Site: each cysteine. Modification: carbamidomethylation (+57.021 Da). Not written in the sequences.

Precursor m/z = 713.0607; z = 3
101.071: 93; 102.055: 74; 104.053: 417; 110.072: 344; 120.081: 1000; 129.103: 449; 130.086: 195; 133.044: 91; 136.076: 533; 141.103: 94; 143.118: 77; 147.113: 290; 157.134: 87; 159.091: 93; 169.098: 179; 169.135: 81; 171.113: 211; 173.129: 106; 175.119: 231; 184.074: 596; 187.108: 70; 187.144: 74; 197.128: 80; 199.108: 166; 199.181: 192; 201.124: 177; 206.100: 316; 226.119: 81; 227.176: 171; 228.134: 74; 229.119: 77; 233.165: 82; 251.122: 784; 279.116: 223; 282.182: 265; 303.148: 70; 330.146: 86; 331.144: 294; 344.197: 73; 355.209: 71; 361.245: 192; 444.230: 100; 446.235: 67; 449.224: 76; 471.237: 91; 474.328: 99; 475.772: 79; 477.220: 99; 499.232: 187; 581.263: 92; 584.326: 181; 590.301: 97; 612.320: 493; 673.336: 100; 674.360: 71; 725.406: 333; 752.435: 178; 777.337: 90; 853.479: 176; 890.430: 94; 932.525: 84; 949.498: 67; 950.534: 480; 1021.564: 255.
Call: MFPAICGILLAPTMFLTLK (99%)
Elemental formula: C101H165N21O23S3 | Intensity explained: 54% | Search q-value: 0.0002 | Protein: dolichyl-phosphate-mannose--protein mannosyltransferase (NCU01912, V5IRE4) | Measured neutral mass: 2136.160 Da
Peak assignments: [(120.081, "immonium F"), (251.122, "a2"), (612.320, "int. PAICGI"), (950.534, "y8"), (129.103, "y1-H2O"), (104.053, "immonium M"), (331.144, "int. ICG"), (147.113, "y1"), (282.182, "int. PAI"), (1021.564, "y9"), (279.116, "b2"), (130.086, "y1-NH3"), (361.245, "y3"), (499.232, "int. PAICG"), (752.435, "y6"), (853.479, "y7"), (444.230, "int. ICGI"), (474.328, "y4"), (590.301, "int. PTMFL"), (890.430, "b8"), (133.044, "immonium C(cam)"), (777.337, "b7"), (330.146, "int. PTM"), (932.525, "y8-H2O"), (475.772, "y8++")]

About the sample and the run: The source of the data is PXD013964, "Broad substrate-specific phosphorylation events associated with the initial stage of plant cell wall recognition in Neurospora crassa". In terms of species, the sample is from Neurospora crassa. Experimental condition: strain: FGSC 2489; genotype: wild type; medium: Vogel's salts, pre-grown on 2% sucrose; treatment: D-galacturonic acid + L-rhamnose; dose: 1 mM each; time: 2 minute. Digestion enzyme: trypsin. Analysis was carried out on Q Exactive.